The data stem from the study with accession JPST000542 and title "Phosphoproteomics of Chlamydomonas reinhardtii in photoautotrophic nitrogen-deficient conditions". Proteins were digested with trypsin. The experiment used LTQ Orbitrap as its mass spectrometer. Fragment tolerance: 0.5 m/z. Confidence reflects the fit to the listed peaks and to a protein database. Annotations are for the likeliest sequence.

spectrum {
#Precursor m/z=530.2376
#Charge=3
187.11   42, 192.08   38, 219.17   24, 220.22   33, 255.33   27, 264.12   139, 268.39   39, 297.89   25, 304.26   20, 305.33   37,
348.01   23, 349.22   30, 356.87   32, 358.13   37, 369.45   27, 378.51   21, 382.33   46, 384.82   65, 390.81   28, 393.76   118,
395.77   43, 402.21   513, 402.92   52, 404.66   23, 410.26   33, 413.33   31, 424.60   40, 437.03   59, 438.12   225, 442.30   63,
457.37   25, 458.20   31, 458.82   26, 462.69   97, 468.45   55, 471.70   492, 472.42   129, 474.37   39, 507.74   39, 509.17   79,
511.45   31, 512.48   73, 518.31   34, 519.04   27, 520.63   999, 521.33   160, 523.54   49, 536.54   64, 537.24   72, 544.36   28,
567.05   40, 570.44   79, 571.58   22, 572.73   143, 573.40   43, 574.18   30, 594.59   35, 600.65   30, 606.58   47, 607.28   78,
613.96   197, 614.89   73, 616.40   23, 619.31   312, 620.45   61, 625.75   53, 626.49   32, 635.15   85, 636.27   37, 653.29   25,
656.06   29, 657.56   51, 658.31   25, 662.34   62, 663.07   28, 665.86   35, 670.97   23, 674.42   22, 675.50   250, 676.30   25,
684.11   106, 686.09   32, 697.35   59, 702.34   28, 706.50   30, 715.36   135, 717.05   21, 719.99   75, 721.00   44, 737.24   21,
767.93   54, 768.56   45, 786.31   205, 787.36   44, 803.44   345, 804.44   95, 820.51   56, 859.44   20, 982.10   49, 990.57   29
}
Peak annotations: {"607.28": "y5", "803.44": "y7 +PV", "402.21": "y7^2", "438.12": "y8^2 +A", "572.73": "y12^2", "715.36": "b8", "786.31": "b9 +A", "393.76": "b9^2", "787.36": "b9 13C", "804.44": "y7 13C"}
Peptide call: EEGEAGAAAPVAPS(ph)PR
Confidence in the match: 0.99
PTMs: phosphorylation on S14
Chemical formula: C63H102N19O27P
Monoisotopic mass: 1587.6930 Da
Bonds covered: 4 of 15
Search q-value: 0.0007
Neutral mass: 1587.691 Da